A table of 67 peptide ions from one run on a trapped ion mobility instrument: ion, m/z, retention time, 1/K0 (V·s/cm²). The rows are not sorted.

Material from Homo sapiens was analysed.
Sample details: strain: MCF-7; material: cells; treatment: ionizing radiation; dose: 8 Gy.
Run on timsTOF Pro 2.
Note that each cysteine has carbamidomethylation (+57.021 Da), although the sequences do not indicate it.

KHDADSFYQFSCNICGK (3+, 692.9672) RT 28.9 min; 1/K0 = 0.875
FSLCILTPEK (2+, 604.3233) RT 54.0 min; 1/K0 = 0.920
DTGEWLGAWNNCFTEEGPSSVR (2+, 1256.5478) RT 70.0 min; 1/K0 = 1.285
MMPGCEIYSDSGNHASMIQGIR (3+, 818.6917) RT 42.1 min; 1/K0 = 0.937
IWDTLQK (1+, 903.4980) RT 20.2 min; 1/K0 = 1.236
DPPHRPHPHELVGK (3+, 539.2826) RT 4.0 min; 1/K0 = 0.877
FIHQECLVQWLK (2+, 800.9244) RT 49.7 min; 1/K0 = 1.120
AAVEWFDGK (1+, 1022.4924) RT 42.1 min; 1/K0 = 1.171
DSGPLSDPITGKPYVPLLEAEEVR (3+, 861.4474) RT 71.9 min; 1/K0 = 0.960
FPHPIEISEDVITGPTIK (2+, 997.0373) RT 56.5 min; 1/K0 = 1.196
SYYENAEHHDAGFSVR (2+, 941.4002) RT 14.1 min; 1/K0 = 1.142
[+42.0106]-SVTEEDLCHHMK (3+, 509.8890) RT 17.1 min; 1/K0 = 0.774
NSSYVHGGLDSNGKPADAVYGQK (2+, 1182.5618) RT 14.2 min; 1/K0 = 1.237
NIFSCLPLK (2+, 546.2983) RT 54.6 min; 1/K0 = 0.876
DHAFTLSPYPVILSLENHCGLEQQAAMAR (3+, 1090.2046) RT 75.9 min; 1/K0 = 1.095
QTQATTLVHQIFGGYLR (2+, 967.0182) RT 64.1 min; 1/K0 = 1.246
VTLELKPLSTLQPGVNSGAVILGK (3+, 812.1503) RT 67.1 min; 1/K0 = 0.976
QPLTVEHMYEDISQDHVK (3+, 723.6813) RT 38.3 min; 1/K0 = 0.961
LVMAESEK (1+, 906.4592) RT 7.0 min; 1/K0 = 1.145
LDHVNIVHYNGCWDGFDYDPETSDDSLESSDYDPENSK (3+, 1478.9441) RT 59.2 min; 1/K0 = 1.152
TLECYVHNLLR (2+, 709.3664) RT 44.3 min; 1/K0 = 1.052
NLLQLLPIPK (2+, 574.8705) RT 77.6 min; 1/K0 = 0.908
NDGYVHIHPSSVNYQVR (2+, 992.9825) RT 21.2 min; 1/K0 = 1.196
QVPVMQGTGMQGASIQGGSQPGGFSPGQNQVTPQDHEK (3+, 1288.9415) RT 39.1 min; 1/K0 = 1.120
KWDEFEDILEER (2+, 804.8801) RT 55.9 min; 1/K0 = 1.057
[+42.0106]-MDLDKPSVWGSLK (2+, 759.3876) RT 58.6 min; 1/K0 = 1.045
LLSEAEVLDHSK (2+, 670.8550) RT 24.2 min; 1/K0 = 1.024
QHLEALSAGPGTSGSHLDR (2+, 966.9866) RT 12.6 min; 1/K0 = 1.162
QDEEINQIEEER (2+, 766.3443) RT 19.3 min; 1/K0 = 1.006
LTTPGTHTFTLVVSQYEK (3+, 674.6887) RT 46.4 min; 1/K0 = 0.903
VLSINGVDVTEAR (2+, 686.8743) RT 38.4 min; 1/K0 = 0.994
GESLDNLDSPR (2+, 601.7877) RT 16.6 min; 1/K0 = 0.942
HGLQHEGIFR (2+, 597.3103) RT 7.3 min; 1/K0 = 0.925
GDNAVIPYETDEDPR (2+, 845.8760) RT 28.9 min; 1/K0 = 1.072
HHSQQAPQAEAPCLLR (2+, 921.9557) RT 12.5 min; 1/K0 = 1.109
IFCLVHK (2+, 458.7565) RT 15.8 min; 1/K0 = 0.820
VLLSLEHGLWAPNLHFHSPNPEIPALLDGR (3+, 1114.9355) RT 75.9 min; 1/K0 = 1.175
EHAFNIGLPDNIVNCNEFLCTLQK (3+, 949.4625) RT 76.6 min; 1/K0 = 1.039
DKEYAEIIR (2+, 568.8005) RT 15.8 min; 1/K0 = 0.900
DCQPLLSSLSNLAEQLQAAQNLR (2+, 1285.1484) RT 86.9 min; 1/K0 = 1.338
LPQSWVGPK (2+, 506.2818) RT 36.2 min; 1/K0 = 0.845
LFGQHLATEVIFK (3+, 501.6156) RT 49.6 min; 1/K0 = 0.776
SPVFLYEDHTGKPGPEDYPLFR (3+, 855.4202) RT 52.0 min; 1/K0 = 0.983
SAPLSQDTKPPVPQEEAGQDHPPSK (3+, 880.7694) RT 16.1 min; 1/K0 = 1.009
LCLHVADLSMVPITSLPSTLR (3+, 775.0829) RT 77.8 min; 1/K0 = 0.915
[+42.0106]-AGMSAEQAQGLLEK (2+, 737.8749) RT 36.5 min; 1/K0 = 1.049
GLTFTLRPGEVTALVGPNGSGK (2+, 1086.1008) RT 58.8 min; 1/K0 = 1.274
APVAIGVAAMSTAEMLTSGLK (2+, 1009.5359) RT 83.3 min; 1/K0 = 1.324
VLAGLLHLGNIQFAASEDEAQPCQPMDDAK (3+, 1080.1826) RT 68.7 min; 1/K0 = 1.085
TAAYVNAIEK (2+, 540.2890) RT 15.0 min; 1/K0 = 0.885
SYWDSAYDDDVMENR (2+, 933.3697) RT 44.5 min; 1/K0 = 1.118
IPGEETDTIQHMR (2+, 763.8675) RT 16.2 min; 1/K0 = 1.043
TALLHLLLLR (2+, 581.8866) RT 62.6 min; 1/K0 = 0.934
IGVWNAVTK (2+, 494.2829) RT 29.0 min; 1/K0 = 0.844
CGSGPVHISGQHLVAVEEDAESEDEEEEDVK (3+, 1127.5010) RT 35.6 min; 1/K0 = 1.072
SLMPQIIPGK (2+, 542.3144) RT 44.1 min; 1/K0 = 0.861
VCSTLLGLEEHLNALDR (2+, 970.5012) RT 59.8 min; 1/K0 = 1.268
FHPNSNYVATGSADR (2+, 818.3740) RT 8.8 min; 1/K0 = 1.036
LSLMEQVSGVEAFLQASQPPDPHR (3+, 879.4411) RT 79.4 min; 1/K0 = 0.964
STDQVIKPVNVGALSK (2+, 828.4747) RT 28.7 min; 1/K0 = 1.097
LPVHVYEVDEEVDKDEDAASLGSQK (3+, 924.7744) RT 39.3 min; 1/K0 = 1.043
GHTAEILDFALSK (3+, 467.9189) RT 45.2 min; 1/K0 = 0.788
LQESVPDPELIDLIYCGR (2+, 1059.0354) RT 78.4 min; 1/K0 = 1.208
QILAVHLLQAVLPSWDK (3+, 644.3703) RT 81.1 min; 1/K0 = 0.910
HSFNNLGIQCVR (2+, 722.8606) RT 21.7 min; 1/K0 = 1.007
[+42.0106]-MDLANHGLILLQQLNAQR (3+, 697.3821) RT 82.1 min; 1/K0 = 0.984
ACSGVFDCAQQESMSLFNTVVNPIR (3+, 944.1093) RT 81.6 min; 1/K0 = 1.109